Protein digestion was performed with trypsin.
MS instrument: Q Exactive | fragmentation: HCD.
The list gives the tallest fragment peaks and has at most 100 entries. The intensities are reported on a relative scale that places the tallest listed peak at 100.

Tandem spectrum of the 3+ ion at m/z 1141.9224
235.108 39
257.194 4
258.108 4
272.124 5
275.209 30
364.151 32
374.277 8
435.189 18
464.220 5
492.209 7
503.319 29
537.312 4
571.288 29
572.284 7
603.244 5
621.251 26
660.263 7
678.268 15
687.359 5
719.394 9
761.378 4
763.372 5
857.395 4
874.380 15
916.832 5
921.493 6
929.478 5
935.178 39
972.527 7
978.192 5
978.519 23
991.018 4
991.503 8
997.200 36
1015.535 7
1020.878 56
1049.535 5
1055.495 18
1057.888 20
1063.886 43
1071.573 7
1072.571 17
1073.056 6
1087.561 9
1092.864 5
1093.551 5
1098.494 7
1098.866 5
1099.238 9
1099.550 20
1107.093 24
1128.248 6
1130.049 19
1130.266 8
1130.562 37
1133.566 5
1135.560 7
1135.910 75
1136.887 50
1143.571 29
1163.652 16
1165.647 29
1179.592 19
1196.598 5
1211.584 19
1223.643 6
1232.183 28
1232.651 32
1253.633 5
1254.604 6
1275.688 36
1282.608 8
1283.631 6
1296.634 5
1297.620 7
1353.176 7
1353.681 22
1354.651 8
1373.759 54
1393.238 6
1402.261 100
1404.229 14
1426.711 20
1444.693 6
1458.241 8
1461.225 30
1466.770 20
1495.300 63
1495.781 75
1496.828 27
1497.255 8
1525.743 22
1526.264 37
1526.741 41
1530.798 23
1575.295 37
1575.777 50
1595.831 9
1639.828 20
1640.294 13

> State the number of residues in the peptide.
Length: 31 residues.

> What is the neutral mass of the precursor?
3422.745 Da, where the mass equals 3 times (m/z − 1.00728).

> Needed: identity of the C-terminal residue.
K, that is, lysine.

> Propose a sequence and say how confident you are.
YAEAGEGPVSHLATTVLQRYDVSFITDEVKK (confident)

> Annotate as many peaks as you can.
275.209: y2 +KK, 374.277: y3 +V, 503.319: y4 +E, 719.394: y6 +TD, 1165.647: y10, 1071.573: y18²⁺, 1107.093: y19²⁺ +A, 1163.652: y20²⁺ +L, 1232.183: y21²⁺ +H, 1275.688: y22²⁺ +S, 1373.759: y24²⁺ +PV, 1402.261: y25²⁺ +G, 1466.770: y26²⁺ +E, 1495.300: y27²⁺ +G, 1530.798: y28²⁺ +A, 1020.878: y28³⁺, 1063.886: y29³⁺ +E, 1087.561: y30³⁺ +A, 235.108: b2 +YA, 364.151: b3 +E, 435.189: b4 +A, 492.209: b5 +G, 621.251: b6 +E, 678.268: b7 +G, 874.380: b9 +PV, 1098.494: b11 +SH, 1211.584: b12 +L, 1282.608: b13 +A, 991.018: b19²⁺, 1130.049: b21²⁺ +YD, 1179.592: b22²⁺ +V, 1296.634: b24²⁺ +SF, 1353.176: b25²⁺ +I, 1461.225: b27²⁺ +TD, 1525.743: b28²⁺ +E, 1575.295: b29²⁺ +V, 1049.535: y9-NH3, 1426.711: y12-NH3, 1223.643: y21-NH3²⁺, 1393.238: y25-H2O²⁺, 1458.241: y26-NH3²⁺, 603.244: b6-H2O, 660.263: b7-H2O, 1135.910: precursor-H2O³⁺, 258.108: EAG internal, 272.124: AEA internal, 1353.681: b25²⁺ 13C